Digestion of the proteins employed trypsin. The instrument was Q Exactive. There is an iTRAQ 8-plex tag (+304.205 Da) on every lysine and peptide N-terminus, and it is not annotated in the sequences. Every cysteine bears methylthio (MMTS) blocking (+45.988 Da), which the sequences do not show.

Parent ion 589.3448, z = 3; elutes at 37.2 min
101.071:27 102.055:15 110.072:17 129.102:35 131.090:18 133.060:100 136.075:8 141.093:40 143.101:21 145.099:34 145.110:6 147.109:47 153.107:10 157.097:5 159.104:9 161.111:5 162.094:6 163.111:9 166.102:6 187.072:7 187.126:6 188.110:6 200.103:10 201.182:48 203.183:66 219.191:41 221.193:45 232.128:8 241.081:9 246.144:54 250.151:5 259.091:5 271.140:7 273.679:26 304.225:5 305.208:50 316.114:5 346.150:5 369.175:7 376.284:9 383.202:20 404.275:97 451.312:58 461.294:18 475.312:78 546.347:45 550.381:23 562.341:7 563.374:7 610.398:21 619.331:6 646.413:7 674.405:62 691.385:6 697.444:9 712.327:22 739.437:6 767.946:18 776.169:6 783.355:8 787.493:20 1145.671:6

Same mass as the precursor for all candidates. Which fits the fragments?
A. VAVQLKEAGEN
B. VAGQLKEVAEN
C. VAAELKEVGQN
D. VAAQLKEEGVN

D. Matched b and y ions: 3 for A, 3 for B, 4 for C and 10 for D.

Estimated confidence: 99%
Ions assigned:
y1 133.060
y2 232.128
b1 404.275
b2 475.312
b3 546.347
b4 674.405
b5 787.493
b6++ 610.398
b8++ 739.437
b9++ 767.946
a1 376.284
a4 646.413
int(KEE) 691.385
Q immonium 101.071
E immonium 102.055
cleaved tag 305.208